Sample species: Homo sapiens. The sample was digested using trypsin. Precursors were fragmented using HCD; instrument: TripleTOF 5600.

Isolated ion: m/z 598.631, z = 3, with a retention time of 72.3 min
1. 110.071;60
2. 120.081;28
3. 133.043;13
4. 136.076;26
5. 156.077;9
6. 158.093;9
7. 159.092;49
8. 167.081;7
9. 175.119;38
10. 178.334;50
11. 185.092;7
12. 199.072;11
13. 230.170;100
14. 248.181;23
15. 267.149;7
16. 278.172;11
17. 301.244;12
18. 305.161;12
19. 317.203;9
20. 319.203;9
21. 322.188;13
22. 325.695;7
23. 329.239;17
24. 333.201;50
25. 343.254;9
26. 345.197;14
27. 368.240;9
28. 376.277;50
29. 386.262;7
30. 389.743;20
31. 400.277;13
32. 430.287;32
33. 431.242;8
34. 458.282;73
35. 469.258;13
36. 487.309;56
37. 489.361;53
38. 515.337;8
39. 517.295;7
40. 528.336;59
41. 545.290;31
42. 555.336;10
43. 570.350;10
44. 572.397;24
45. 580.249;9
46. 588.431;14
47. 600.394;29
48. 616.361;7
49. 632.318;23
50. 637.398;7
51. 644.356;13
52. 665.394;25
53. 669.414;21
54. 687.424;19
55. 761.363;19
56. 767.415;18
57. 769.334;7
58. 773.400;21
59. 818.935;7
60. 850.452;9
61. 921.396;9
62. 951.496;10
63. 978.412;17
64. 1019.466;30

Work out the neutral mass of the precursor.
1792.871 Da, found by subtracting 1.00728 from the m/z and multiplying the difference by 3.

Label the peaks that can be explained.
175.119 = y1 +R, 322.188 = y2 +F, 469.258 = y3 +F, 632.318 = y4 +Y, 761.363 = y5 +E, 921.396 = y6 +C(cam), 978.412 = y7 +G, 329.239 = b1 +(tmt)-V, 430.287 = b2 +T, 487.309 = b3 +G, 600.394 = b4 +L, 687.424 = b5 +S, 158.093 = y1-17, 305.161 = y2-17, 669.414 = b5-18, 301.244 = a1, 572.397 = a4, 120.081 = immonium F, 133.043 = immonium C(cam), 136.076 = immonium Y, 230.170 = intact tag

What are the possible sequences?
(tmt)-VTGLSEGC(cam)EYFFR
Conf.: 99%

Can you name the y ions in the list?
y1, y2, y3, y4, y5, y6 and y7.

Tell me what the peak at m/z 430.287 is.
Ion: b2. m/z: 430.287. Corresponds to the first 2 residues (VT), charge 1+.

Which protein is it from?
Titin (TTN, Q8WZ42), residues 21855 to 21867.